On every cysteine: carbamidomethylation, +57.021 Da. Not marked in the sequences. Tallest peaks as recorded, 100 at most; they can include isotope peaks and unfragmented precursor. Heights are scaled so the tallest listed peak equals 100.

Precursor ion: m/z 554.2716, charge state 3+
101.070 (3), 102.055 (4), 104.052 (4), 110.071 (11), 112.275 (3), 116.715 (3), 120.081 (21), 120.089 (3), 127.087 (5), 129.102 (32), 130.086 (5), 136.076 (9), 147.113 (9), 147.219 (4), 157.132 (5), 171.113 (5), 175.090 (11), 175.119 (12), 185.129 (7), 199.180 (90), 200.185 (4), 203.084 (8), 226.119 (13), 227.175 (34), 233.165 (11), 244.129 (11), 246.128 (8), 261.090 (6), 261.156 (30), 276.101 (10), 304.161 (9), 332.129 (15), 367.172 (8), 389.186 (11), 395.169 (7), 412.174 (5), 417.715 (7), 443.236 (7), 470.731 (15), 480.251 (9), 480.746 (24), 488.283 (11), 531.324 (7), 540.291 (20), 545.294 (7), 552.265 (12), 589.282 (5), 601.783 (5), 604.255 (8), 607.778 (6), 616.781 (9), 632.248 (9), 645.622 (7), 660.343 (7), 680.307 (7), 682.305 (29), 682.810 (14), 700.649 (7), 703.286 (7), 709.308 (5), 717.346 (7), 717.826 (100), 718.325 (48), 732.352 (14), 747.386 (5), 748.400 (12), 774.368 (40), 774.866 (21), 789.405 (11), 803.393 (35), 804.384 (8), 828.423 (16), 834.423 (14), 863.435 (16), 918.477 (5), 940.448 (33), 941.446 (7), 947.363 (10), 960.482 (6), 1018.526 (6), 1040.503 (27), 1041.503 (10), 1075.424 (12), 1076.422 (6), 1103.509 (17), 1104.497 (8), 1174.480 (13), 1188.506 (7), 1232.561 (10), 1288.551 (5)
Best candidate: ILAMEYHAEDQVNK - very high, 99%
Bond coverage: 11 of 13 | Source protein: Sas10 C-terminal domain-containing protein (TGME49_316900, S8EQE2) | Position in protein: 448-461 | Precursor neutral mass: 1659.793 Da
Peak labels: Imm-Q 101.070, Imm-E 102.055, Imm-M 104.052, Imm-H 110.071, y1-H2O+ 129.102, y1-NH3+ 130.086, Imm-Y 136.076, y1+ 147.113, int LA-CO 157.132, int AM-CO 175.090, int LA 185.129, a2+ 199.180, a2+ iso1 200.185, int AM 203.084, b2+ 227.175, y2-NH3+ 244.129, int ME 261.090, y2+ 261.156, int AME 332.129, y8++ 470.731, y4+ 488.283, b5-H2O+ 540.291, y9++ 552.265, y10-H2O++ 607.778, y10++ 616.781, y11++ 682.305, y11++ iso1 682.810, y12-NH3++ 709.308, y12++ 717.826, y12++ iso1 718.325, y6+ 732.352, y13++ 774.368, y13++ iso1 774.866, y7+ 803.393, y8+ 940.448, y8+ iso1 941.446, b9-H2O+ 1040.503, b9-H2O+ iso1 1041.503, y9+ 1103.509, y10+ 1232.561

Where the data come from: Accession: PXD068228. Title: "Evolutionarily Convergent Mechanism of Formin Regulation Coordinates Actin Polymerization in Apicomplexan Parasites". This one is from Toxoplasma gondii ME49. Experimental condition: strain: ME49; extract: in-gel tryptic digest. Proteins were subjected to digestion with trypsin. For these measurements the instrument was Orbitrap Eclipse.